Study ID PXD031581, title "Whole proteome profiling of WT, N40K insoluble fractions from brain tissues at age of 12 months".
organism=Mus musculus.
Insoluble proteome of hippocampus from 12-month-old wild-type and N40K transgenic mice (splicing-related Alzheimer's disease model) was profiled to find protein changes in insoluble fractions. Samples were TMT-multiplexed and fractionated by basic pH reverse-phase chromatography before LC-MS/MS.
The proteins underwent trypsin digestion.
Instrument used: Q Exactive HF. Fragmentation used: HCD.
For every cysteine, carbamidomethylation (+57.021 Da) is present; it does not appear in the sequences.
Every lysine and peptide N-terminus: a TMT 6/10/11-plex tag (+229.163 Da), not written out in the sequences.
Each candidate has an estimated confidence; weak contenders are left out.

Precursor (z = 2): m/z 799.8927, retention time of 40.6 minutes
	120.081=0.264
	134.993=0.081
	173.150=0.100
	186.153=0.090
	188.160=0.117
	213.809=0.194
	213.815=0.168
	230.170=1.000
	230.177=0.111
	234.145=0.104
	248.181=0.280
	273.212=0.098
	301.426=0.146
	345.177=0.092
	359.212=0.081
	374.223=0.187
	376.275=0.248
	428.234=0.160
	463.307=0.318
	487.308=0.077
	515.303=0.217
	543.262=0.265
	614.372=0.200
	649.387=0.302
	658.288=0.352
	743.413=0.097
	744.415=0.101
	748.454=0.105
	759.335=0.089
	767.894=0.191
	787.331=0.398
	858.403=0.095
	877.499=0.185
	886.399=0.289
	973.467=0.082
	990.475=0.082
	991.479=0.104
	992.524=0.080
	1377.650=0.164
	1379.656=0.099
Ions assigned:
- 376.275: y1
- 463.307: y2
- 649.387: y3
- 748.454: y4
- 877.499: y5
- 992.524: y6
- 428.234: b2-CH4SO
- 543.262: b3-CH4SO
- 658.288: b4-CH4SO
- 787.331: b5-CH4SO
- 886.399: b6-CH4SO
- 767.894: precursor-CH4SO++
- 230.170: whole tag
Suggested sequence: M(+15.99)DDDEVWSK [0.99]
Elemental formula: C63[13C]8H109N13[15N]2O24S | Theoretical neutral mass: 1597.7700 Da | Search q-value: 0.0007 | Observed mass: 1597.771 Da | Residues the ladder does not order: M1-D3